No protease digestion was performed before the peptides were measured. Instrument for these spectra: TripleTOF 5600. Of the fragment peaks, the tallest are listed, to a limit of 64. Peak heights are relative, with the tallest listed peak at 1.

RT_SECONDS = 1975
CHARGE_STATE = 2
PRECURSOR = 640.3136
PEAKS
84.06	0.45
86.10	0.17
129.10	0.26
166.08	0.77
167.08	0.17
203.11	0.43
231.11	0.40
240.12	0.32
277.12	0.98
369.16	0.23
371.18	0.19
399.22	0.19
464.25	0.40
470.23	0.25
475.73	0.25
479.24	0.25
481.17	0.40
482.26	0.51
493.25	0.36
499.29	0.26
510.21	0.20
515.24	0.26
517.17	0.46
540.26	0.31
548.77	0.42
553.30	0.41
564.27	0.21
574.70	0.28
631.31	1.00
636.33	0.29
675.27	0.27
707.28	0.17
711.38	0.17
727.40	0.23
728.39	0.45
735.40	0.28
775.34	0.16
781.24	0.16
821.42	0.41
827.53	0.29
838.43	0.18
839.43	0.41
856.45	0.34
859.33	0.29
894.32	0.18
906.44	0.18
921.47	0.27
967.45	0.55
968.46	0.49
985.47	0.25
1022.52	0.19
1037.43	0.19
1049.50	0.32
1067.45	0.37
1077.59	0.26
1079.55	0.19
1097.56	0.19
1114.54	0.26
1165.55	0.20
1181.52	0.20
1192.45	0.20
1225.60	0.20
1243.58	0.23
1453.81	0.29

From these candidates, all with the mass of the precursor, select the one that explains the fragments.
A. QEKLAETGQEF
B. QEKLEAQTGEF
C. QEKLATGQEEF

C. In terms of matched b and y ions, the counts are 5 for A, 5 for B and 7 for C.

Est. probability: 99%
Matched peaks: p-H2O 2+ (631.31) | y2-H2O (277.12) | y1 (166.08) | b4-NH3 (482.26) | b9-NH3 (968.46) | b7 (728.39) | b10-H2O 2+ (548.77) | b8-NH3 (839.43) | b5-NH3 (553.30) | b9 2+ (493.25) | b8 (856.45) | b4 (499.29) | b10 (1114.54) | y9 (1022.52) | b8-H2O (838.43) | immonium L/I (86.10) | b7-NH3 (711.38)